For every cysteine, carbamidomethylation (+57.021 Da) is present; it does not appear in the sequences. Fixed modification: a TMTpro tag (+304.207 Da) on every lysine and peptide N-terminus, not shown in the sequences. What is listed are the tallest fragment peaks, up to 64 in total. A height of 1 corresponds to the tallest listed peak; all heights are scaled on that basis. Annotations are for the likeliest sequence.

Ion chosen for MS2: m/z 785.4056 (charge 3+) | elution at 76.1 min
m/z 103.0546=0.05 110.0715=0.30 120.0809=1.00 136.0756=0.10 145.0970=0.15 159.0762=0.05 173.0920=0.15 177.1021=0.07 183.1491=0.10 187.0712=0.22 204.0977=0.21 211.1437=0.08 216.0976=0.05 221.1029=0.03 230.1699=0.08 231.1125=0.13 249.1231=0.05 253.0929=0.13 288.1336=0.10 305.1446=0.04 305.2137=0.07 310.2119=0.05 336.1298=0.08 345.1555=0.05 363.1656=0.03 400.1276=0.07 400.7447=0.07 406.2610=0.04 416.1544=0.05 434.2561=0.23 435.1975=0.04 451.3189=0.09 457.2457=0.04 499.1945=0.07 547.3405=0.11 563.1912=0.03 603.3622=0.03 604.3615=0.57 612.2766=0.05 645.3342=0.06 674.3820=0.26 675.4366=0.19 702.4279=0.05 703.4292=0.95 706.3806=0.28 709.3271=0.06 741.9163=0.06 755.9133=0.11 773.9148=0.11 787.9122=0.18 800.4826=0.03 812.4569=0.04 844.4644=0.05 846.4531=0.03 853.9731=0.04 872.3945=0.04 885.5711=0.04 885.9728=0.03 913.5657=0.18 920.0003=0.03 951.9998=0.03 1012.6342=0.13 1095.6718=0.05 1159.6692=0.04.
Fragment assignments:
mz,ion
204.10,y2
305.14,y3
434.26,b1
547.34,b2
604.36,b3
703.43,b4
800.48,b5
913.57,b6
1012.63,b7
1159.67,b8
706.38,b10++
787.91,b11++
952.00,b15++
187.07,y2-NH3
1095.67,b8-CH4SO
885.97,b13-H2O++
406.26,a1
675.44,a4
885.57,a6
145.10,internal TA-CO
159.08,internal TG
173.09,internal TA
183.15,internal PI-CO
211.14,internal PI
216.10,internal TGG
231.11,internal FT-H2O
249.12,internal FT
253.09,internal HD
310.21,internal VPI
363.17,internal TGGF
400.13,internal M[Oxidation]HD
416.15,internal HDY
457.25,internal PIVM[Oxidation]
499.19,internal VM[Oxidation]HD
563.19,internal M[Oxidation]HDY
709.33,internal PIVM[Oxidation]HD
110.07,imm(H)
120.08,imm(F)
136.08,imm(Y)
305.21,tag ion
Peptide matches:
- ELGVPIVM[Oxidation]HDYLTGGFTAN	99%
Elemental formula: C100[13C]7H165N23[15N]2O32S | Share of listed intensity explained: 80% | Bond coverage: 13 of 18 | Cleavage: one end was not made by the enzyme | Residues the ladder does not order: H9-D10, L12-G15, A18-N19

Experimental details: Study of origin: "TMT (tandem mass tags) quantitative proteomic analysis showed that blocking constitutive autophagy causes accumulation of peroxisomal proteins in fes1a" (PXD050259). Taxon: Arabidopsis thaliana. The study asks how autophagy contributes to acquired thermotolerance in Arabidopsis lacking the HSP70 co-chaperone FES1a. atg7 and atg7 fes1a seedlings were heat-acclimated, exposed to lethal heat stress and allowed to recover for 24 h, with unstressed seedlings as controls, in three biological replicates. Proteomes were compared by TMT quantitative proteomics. Sample details: material: seedlings; medium: MS solid medium. Protease used: trypsin. Spectra from Q Exactive HF, fragmentation method HCD.